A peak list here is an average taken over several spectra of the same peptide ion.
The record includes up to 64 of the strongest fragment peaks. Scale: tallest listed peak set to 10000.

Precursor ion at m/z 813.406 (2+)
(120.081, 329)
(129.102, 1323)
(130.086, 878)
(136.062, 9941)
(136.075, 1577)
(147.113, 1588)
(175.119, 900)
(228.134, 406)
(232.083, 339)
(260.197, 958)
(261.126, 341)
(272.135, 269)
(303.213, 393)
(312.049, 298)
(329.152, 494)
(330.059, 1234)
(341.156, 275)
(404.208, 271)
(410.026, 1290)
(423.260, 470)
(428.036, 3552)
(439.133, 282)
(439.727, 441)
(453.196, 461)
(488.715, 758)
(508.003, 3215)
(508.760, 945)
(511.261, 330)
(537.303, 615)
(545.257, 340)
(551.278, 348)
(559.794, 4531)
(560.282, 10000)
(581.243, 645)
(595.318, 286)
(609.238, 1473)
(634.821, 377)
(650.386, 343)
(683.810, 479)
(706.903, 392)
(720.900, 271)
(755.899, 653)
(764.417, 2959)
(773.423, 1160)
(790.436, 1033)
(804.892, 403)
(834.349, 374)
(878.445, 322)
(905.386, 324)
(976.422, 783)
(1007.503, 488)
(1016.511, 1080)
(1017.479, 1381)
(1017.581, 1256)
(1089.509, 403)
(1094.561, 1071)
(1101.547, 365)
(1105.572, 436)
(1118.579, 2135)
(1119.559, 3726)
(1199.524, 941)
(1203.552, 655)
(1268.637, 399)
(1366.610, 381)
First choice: DRS(ph)GLPQAALNYIK
ID confidence: very high
Close rivals: none found
Mods: phosphorylation on S3
Formula: C68H113N20O24P
Identified fragments: [(147.113, "y1+"), (260.197, "y2+"), (423.260, "y3+"), (537.303, "y4+"), (650.386, "y5+"), (1017.581, "y9+"), (272.135, "b2+"), (439.133, "b3+"), (609.238, "b5+"), (834.349, "b7+"), (905.386, "b8+"), (453.196, "b8++"), (976.422, "b9+"), (488.715, "b9++"), (1089.509, "b10+"), (545.257, "b10++"), (1203.552, "b11+"), (1366.610, "b12+"), (683.810, "b12++"), (129.102, "y1-H2O+"), (130.086, "y1-NH3+"), (706.903, "y13-H3PO4++"), (341.156, "b3-H3PO4+"), (511.261, "b5-H3PO4+"), (404.208, "b8-H3PO4++"), (878.445, "b9-H3PO4+"), (439.727, "b9-H3PO4++"), (1105.572, "b11-H3PO4+"), (1268.637, "b12-H3PO4+"), (634.821, "b12-H3PO4++"), (581.243, "a5+"), (764.417, "precursor-H3PO4++"), (804.892, "precursor-NH3++"), (595.318, "PQAALN internal"), (136.075, "imm Y")]

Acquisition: organism=Escherichia coli. Fragmentation type: HCD.